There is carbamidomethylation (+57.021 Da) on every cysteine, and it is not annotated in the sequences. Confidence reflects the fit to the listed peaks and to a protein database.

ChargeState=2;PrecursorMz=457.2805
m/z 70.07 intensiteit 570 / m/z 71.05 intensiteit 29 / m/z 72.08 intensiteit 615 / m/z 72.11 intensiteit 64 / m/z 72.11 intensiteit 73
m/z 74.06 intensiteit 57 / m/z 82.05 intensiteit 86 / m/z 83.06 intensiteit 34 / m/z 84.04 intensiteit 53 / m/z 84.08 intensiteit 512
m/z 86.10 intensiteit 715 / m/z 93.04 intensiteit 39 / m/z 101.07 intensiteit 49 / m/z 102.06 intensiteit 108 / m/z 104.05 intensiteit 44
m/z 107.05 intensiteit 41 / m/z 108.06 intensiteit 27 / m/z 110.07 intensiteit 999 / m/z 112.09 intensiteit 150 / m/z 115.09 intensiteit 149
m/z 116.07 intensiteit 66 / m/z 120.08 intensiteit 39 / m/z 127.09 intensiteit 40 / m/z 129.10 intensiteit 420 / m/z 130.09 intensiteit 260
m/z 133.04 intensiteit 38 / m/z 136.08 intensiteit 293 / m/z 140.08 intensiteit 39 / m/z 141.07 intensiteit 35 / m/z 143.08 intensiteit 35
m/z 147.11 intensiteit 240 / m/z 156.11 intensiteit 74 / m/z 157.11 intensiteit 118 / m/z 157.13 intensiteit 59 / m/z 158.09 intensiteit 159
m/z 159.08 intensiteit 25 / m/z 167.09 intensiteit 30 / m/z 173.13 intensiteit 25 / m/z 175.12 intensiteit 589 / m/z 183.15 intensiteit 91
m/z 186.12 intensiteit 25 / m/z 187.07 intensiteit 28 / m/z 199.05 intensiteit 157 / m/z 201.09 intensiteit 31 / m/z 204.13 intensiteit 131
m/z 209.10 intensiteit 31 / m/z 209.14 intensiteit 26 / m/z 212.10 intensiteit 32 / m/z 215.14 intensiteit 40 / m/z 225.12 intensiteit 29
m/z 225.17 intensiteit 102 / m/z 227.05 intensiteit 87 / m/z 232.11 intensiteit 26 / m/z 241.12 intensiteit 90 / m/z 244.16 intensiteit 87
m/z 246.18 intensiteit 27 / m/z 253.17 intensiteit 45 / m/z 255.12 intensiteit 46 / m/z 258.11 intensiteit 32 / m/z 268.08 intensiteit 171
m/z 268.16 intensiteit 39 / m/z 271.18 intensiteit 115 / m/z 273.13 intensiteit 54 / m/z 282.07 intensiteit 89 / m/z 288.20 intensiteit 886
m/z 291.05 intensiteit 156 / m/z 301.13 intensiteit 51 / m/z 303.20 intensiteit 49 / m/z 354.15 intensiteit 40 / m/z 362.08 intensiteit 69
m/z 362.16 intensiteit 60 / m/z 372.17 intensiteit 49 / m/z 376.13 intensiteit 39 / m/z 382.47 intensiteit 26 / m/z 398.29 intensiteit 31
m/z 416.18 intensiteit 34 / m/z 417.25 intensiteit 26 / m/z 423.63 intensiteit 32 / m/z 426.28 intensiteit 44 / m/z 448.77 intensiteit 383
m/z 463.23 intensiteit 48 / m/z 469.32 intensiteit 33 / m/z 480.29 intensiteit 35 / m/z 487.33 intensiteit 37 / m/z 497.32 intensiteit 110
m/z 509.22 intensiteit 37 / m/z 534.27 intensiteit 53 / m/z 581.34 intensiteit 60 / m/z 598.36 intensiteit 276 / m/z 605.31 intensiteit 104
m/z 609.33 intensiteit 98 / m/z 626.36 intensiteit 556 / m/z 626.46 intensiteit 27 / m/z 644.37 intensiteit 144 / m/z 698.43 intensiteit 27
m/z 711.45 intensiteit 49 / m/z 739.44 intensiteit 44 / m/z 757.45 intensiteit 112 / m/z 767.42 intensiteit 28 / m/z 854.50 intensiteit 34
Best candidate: RLGVAEIR
Confidence: very strong
Runners-up: none close
From protein: Proteasome subunit alpha (prcA, A0A0K2GH61) | Residues: 218-225 | Organism: Nitrospira moscoviensis | Measured neutral mass: 912.546 Da
Assigned peaks: {"y1": 175.12, "y2": 288.20, "y3": 417.25, "y6": 644.37, "y7": 757.45, "b4": 426.28, "b5": 497.32, "b6": 626.36, "b7": 739.44, "y1-18": 157.11, "y1-17": 158.09, "y2-17": 271.18, "b2-17": 253.17, "b5-17": 480.29, "b6-17": 609.33, "a4": 398.29, "a5": 469.32, "a6": 598.36, "a7": 711.45, "precursor-17^2": 448.77, "immonium V": 72.08, "immonium E-18": 84.04, "immonium L/I": 86.10, "immonium E": 102.06, "immonium R-17": 112.09}

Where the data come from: The biological material was derived from Nitrospira moscoviensis. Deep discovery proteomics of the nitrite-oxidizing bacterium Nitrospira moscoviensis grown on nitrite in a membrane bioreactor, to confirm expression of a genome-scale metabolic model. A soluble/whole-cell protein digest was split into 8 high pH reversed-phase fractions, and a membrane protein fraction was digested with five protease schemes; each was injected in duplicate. Sample conditions: run type: fraction series; strain: M-1; genome: NZ_CP011801.1; material: cells; medium: NOB mineral salts medium with nitrite; setting: membrane bioreactor, steady state; extract: soluble protein fraction, high pH reversed-phase fractionated; fraction: high pH fraction 3. Cleavage enzyme: trypsin. MS/MS acquired on Q Exactive.